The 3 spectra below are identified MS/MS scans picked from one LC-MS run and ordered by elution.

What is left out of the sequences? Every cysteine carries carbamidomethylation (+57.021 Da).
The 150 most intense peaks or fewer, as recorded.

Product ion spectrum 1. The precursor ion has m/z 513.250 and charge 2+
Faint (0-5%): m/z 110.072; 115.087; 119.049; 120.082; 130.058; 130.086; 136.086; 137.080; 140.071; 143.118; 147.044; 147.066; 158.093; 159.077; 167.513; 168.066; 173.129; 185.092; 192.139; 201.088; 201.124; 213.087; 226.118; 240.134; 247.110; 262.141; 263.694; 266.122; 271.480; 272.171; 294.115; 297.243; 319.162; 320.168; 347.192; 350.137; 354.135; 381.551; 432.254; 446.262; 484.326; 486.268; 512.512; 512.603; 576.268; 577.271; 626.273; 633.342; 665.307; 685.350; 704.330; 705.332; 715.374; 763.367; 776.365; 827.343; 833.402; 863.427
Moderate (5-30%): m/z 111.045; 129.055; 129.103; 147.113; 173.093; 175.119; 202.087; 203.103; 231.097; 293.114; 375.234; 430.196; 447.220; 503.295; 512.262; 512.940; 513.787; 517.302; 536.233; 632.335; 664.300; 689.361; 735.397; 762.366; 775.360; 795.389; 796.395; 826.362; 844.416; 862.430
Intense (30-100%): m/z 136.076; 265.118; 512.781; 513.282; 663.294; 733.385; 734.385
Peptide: YQ[Deamidated]TEQSLR (prob. 0.99)
Chemical formula: C43H68N12O17
Monoisotopic mass: 1024.4825 Da
Bonds covered: 6 of 7
Assignments: {"733.385": "y6+", "136.076": "imm. Y", "265.118": "a2+", "734.385": "y6+ isotope", "503.295": "y4+", "293.114": "b2+", "632.335": "y5+", "203.103": "int. Q[Deamidated]T-CO", "862.430": "y7+", "175.119": "y1+", "231.097": "int. Q[Deamidated]T", "375.234": "y3+", "844.416": "y7-H2O+", "266.122": "a2+ isotope", "486.268": "y4-NH3+", "863.427": "y7+ isotope", "213.087": "int. Q[Deamidated]T-H2O", "633.342": "y5+ isotope", "715.374": "y6-H2O+", "173.129": "int. SL-CO", "294.115": "b2+ isotope", "137.080": "imm. Y isotope", "201.124": "int. SL", "158.093": "y1-NH3+"}

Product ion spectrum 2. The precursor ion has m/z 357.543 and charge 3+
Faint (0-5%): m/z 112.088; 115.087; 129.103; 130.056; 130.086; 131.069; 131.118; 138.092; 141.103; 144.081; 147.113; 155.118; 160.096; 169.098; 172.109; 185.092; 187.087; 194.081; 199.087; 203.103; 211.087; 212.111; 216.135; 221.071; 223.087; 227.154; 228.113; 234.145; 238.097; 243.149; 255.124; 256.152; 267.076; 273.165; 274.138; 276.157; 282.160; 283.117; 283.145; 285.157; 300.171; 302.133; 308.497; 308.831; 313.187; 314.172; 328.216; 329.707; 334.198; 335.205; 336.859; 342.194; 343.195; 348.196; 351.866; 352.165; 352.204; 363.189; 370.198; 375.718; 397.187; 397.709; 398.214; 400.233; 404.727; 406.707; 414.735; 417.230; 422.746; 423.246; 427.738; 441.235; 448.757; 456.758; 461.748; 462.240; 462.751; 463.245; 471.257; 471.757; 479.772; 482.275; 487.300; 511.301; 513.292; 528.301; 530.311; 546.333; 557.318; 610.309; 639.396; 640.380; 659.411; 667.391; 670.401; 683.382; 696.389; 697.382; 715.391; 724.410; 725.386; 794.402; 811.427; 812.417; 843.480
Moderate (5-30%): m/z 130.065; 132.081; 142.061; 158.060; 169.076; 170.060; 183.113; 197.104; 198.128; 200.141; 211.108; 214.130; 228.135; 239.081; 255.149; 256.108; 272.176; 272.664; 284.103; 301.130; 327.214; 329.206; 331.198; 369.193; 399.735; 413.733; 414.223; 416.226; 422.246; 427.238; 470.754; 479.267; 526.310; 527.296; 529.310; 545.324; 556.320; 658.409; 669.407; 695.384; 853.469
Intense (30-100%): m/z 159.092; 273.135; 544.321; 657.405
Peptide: LNWLGRPSK (prob. 0.99)
Chemical formula: C49H79N15O12
Monoisotopic mass: 1069.6033 Da
Bonds covered: 8 of 8
Assignments: {"544.321": "y5+", "657.405": "y6+", "159.092": "imm. W", "273.135": "int. NW-CO", "470.754": "y8-NH3++", "413.733": "y7-NH3++", "422.246": "y7++", "658.409": "y6+ isotope", "545.324": "y5+ isotope", "272.176": "int. WL-CO", "329.206": "y6++", "301.130": "int. NW", "272.664": "y5++", "211.108": "b2-NH3+", "228.135": "b2+", "331.198": "y3+", "327.214": "int. LGR", "527.296": "b4+", "479.267": "y8++", "526.310": "y5-H2O+", "214.130": "int. GR", "200.141": "a2+", "351.866": "precursor-NH3+++", "640.380": "y6-NH3+", "129.103": "y1-H2O+", "471.257": "y8-NH3++ isotope", "147.113": "y1+", "130.086": "y1-NH3+", "639.396": "y6-H2O+", "659.411": "y6+ 2nd isotope", "843.480": "y7+", "471.757": "y8-NH3++ 2nd isotope", "300.171": "int. WL", "398.214": "int. GRPS", "422.746": "y7++ isotope", "397.187": "b3-NH3+", "274.138": "int. NW-CO isotope", "234.145": "y2+", "423.246": "y7++ 2nd isotope", "487.300": "y4+", "160.096": "imm. W isotope", "513.292": "int. WLGR", "479.772": "y8++ isotope", "273.165": "y5++ isotope", "329.707": "y6++ isotope", "313.187": "y3-H2O+", "302.133": "int. NW isotope", "528.301": "b4+ isotope", "216.135": "y2-H2O+", "185.092": "int. PS", "212.111": "b2-NH3+ isotope", "352.204": "precursor-NH3+++ isotope", "314.172": "y3-NH3+", "112.088": "imm. R-NH3", "328.216": "int. LGR isotope"}

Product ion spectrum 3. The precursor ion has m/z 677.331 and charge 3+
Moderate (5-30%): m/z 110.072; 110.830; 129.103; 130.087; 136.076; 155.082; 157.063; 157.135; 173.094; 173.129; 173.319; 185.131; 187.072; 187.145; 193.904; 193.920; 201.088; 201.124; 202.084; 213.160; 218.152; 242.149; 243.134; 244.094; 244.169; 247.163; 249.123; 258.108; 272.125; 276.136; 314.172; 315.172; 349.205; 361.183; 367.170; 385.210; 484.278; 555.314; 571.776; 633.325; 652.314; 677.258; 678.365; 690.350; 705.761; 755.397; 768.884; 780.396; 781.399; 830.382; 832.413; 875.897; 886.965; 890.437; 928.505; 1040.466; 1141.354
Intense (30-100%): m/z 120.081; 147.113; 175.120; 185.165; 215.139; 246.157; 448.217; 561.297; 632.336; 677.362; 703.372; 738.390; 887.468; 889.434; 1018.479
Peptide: LEAAVAEAEQQ[Deamidated]GEAALSDAR (prob. 0.95)
Chemical formula: C83H136N24O35
Monoisotopic mass: 2028.9600 Da
Bonds covered: 16 of 19
Assignments: {"246.157": "y2+", "632.336": "y6+", "889.434": "y9+", "561.297": "y5+", "703.372": "y7+", "1018.479": "y10+", "175.120": "y1+", "448.217": "y4+", "215.139": "a2+", "890.437": "y9+ isotope", "314.172": "b3+", "832.413": "y8+", "385.210": "b4+", "243.134": "b2+", "361.183": "y3+", "555.314": "b6+", "201.088": "int. EA", "755.397": "b8+", "201.124": "int. LS", "484.278": "b5+", "272.125": "int. EAA", "157.135": "int. AL-CO", "173.129": "int. LS-CO", "258.108": "int. EQ", "242.149": "int. AAV", "247.163": "y2+ isotope", "173.094": "int. EA-CO", "187.072": "int. Q[Deamidated]G", "185.131": "int. AL"}

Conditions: Species of origin: Homo sapiens. The peptides result from digestion with trypsin. Spectra were acquired by HCD fragmentation.